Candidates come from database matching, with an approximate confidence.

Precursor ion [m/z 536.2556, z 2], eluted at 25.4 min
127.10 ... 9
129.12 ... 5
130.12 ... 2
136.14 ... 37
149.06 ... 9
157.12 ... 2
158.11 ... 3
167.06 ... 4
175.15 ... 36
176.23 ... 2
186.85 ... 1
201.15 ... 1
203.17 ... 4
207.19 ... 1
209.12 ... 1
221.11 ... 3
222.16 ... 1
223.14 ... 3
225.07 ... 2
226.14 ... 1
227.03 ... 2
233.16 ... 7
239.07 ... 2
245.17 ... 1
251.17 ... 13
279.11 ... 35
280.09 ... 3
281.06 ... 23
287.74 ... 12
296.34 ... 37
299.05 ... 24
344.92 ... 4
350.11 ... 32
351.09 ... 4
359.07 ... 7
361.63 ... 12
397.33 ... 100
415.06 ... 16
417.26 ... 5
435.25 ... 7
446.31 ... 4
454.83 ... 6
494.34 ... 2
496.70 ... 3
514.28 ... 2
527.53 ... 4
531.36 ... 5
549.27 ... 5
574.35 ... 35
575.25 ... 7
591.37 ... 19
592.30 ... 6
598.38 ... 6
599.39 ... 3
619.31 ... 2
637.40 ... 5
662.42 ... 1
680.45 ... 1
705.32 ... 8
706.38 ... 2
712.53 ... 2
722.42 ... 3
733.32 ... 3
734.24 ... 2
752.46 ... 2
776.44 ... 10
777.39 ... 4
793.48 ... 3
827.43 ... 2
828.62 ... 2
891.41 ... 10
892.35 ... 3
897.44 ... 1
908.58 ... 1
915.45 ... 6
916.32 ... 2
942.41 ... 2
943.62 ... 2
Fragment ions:
- 158.11: y1-NH3
- 175.15: y1
- 251.17: a2
- 279.11: b2
- 296.34: y4 2+
- 350.11: b3
- 351.09: b3 isotope
- 361.63: y5 2+
- 397.33: y6 2+
- 454.83: y7 2+
- 494.34: y3
- 574.35: y4-NH3
- 575.25: y4-NH3 isotope
- 591.37: y4
- 592.30: y4 isotope
- 705.32: y5-NH3
- 706.38: y5-NH3 isotope
- 722.42: y5
- 776.44: y6-NH3
- 777.39: y6-NH3 isotope
- 793.48: y6
- 891.41: y7-NH3
- 892.35: y7-NH3 isotope
Putative peptide: YDAMPYRR
Estimated confidence: 99%
Elemental formula: C47H70N14O13S
Monoisotopic mass: 1070.4967 Da
Error: -0.1 ppm
Share of listed intensity explained: 59%
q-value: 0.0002
Protein match: Oxidoreductase, aldo/keto reductase family (MSMEI_6564, I7FNY1)
Neutral mass: 1070.497 Da

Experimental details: The material is from Mycolicibacterium smegmatis. Sample details: material: whole cells; medium: Middlebrook 7H9; time: mid-exponential phase (OD600 0.8); genotype: wild type. The proteins had been digested by trypsin. MS used: Orbitrap Fusion. Low-resolution MS/MS; allow 0.5 m/z on fragment masses.